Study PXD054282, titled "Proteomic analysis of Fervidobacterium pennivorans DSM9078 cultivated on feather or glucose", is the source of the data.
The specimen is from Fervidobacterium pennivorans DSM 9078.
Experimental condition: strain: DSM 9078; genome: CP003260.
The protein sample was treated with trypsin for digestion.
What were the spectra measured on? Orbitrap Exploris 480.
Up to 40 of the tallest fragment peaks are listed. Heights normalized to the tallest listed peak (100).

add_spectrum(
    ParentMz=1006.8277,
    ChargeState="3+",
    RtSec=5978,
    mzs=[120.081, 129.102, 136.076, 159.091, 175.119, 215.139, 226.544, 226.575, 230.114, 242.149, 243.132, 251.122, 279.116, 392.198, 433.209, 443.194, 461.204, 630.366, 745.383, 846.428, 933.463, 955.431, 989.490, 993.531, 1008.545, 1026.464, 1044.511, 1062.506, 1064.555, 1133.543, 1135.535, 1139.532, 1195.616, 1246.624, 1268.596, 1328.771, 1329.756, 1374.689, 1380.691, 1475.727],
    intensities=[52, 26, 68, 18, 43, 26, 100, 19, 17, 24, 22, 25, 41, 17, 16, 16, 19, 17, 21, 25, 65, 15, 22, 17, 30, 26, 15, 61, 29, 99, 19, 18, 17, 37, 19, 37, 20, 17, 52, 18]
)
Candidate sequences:
* FMIAAEYEAIQLYTQLAESTDNELVR (very strong)
PTMs: none; Mass error: -2.6 ppm; Backbone bonds with an ion: 16 of 25; Protein match: Rubrerythrin (Ferpe_0488, H9UAT3); Neutral mass: 3017.461 Da
Fragment ions: y10 (1133.543); imm. Y (136.076); y8 (933.463); y9 (1062.506); imm. F (120.081); b12 (1380.691); y1 (175.119); b2 (279.116); y11 (1246.624); b9 (1026.464); internal-EL-CO (215.139); y7 (846.428); a2 (251.122); internal-IQ (242.149); internal-EL (243.132); y6 (745.383); b10 (1139.532); y13 (1475.727); y5 (630.366); y12 (1374.689); b3 (392.198); internal-TQ (230.114); b8 (955.431); y9-H2O (1044.511)